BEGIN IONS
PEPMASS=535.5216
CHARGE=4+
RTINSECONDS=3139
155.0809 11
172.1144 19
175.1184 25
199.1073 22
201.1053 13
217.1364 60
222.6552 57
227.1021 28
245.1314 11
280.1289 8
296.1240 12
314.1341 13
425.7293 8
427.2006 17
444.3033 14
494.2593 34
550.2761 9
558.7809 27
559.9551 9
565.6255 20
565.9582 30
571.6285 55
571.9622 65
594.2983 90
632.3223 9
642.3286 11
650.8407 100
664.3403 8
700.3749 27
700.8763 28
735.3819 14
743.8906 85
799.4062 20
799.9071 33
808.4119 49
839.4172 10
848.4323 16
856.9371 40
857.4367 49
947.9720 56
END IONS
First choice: MLQ[Ammonia-loss]APESVLAEHYQDLRR
Chance of being right: 75%
Lower-ranked matches: none
What each peak is:
y1	175.1184
int(PE-CO)	199.1073
a2	217.1364
y3++	222.6552
int(PE)	227.1021
b2	245.1314
int(Q[Ammonia-loss]AP)	280.1289
int(PES-H2O)	296.1240
int(PES)	314.1341
y6++	425.7293
b4	427.2006
y3	444.3033
y7++	494.2593
y8++	558.7809
y14+++	571.6285
y14+++ isotope	571.9622
y9++	594.2983
y16+++	632.3223
y10-NH3++	642.3286
y10++	650.8407
y11++	700.3749
y11++ isotope	700.8763
y12-NH3++	735.3819
y12++	743.8906
y13-H2O++	799.4062
y13-H2O++ isotope	799.9071
y13++	808.4119
y14-NH3++	848.4323
y14++	856.9371
y14++ isotope	857.4367
y16++	947.9720

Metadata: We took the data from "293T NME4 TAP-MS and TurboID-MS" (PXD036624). Organism(s): Homo sapiens. HEK293T cells stably expressing NME4 fused to an SFB triple tag or to TurboID were used. Interacting proteins were identified by tandem affinity purification-MS or by proximity biotinylation-MS, with two runs each. Sample details: strain: HEK293T; material: cells; treatment: bait: NME4. The digesting enzyme was trypsin. Run on Q Exactive HF, fragmented with HCD.